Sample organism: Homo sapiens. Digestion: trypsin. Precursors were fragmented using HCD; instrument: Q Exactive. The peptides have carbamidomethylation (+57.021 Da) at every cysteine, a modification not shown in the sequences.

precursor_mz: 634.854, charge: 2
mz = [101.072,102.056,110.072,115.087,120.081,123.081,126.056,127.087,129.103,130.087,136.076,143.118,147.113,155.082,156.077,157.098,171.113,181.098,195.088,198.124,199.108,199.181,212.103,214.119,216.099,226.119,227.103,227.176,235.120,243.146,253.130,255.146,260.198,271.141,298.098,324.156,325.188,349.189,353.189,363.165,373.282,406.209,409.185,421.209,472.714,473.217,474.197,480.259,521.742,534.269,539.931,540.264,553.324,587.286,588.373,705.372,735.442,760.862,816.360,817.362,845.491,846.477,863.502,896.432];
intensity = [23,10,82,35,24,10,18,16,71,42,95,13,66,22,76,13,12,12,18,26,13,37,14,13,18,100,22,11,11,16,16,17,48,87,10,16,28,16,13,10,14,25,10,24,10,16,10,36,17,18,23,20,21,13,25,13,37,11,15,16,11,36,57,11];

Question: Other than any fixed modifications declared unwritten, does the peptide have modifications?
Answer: Yes, modified as follows: a diglycine remnant of ubiquitin on K2.

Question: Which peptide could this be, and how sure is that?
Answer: YK[GG]QFSQILK 0.99

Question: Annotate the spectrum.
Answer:
  101.072 imm Q
  120.081 imm F
  129.103 y1-18
  130.087 y1-17
  136.076 imm Y
  147.113 y1
  260.198 y2
  363.165 int. QFS
  373.282 y3
  406.209 b2
  534.269 b3
  553.324 y8(2+)
  588.373 y5
  735.442 y6
  845.491 y7-18
  846.477 y7-17
  863.502 y7
  896.432 b6